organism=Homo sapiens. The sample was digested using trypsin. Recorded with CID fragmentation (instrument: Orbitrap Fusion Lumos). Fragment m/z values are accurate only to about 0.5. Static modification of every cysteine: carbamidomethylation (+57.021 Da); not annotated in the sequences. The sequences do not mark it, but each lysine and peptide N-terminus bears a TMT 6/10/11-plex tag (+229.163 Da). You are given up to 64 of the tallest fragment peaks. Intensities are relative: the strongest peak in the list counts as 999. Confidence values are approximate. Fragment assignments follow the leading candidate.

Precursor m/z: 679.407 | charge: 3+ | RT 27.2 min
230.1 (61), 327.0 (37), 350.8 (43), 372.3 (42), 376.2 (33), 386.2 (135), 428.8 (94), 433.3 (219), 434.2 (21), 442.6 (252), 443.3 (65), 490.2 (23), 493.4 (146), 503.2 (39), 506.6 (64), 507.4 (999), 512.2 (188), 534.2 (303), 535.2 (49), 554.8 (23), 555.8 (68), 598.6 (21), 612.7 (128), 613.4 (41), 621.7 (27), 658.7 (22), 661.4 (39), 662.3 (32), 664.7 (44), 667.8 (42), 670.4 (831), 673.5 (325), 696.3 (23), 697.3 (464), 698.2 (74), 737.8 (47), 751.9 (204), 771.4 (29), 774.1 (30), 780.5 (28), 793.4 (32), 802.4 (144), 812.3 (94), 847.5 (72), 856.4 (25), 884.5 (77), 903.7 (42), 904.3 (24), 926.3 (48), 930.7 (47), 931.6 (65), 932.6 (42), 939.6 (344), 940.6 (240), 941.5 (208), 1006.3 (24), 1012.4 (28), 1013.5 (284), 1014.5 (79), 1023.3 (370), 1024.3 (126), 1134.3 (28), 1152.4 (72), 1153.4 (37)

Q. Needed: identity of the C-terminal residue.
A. The residue is lysine (K).

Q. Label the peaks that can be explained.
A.
m/z 376.2: y1 +K
m/z 433.3: y2 +G
m/z 534.2: y3 +T
m/z 697.3: y4 +Y
m/z 812.3: y5 +D
m/z 926.3: y6 +N
m/z 1023.3: y7 +P
m/z 512.2: y7²⁺
m/z 1152.4: y8 +E
m/z 847.5: y11²⁺ +KAI
m/z 350.8: b2²⁺ +LK
m/z 771.4: b3 +A
m/z 386.2: b3²⁺
m/z 884.5: b4 +I
m/z 442.6: b4²⁺
m/z 1013.5: b5 +E
m/z 507.4: b5²⁺
m/z 555.8: b6²⁺ +P
m/z 612.7: b7²⁺ +N
m/z 670.4: b8²⁺ +D
m/z 751.9: b9²⁺ +Y
m/z 802.4: b10²⁺ +T
m/z 673.5: parent-H2O³⁺
m/z 434.2: y2 isotope
m/z 535.2: y3 isotope
m/z 698.2: y4 isotope
m/z 1014.5: b5 isotope
m/z 1024.3: y7 isotope
m/z 1153.4: y8 isotope

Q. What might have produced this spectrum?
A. {"LKAIEPNDYTGK": 0.99}

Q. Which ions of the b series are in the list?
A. b2, b3, b4, b5, b6, b7, b8, b9 and b10.

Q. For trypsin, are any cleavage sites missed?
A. After K2; 1 in total.

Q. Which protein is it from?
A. Gamma-glutamylcyclotransferase (GGCT, O75223), residues 160 to 171.